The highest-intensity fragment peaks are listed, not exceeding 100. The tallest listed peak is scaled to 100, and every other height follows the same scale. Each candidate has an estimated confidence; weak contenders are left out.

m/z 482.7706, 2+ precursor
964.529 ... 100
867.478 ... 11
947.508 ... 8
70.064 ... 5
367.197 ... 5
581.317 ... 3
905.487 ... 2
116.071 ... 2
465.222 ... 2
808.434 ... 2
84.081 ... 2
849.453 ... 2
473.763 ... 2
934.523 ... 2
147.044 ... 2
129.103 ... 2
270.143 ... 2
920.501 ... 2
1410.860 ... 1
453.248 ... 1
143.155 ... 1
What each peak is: 116.071 = y1 +P | 270.143 = y3 +PG | 367.197 = y4 +P | 808.434 = y8 | 849.453 = b8 | 581.317 = b5-17 | 473.763 = prec-18^2 | 964.529 = prec | 70.064 = imm(P)
Leading candidate: RPRTSPPGP
Confidence: 0.50
Alternative assignments: PRTSRPPGP (confidence 0.25); RAKQNPPGP (confidence 0.10)
The fragments do not clearly separate these candidates.

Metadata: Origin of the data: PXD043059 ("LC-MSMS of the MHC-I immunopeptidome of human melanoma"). The sample under study is from Homo sapiens. Sample details: extract: MHC class I immunoprecipitated peptides. Digestion enzyme: none used. Spectra from orbitrap.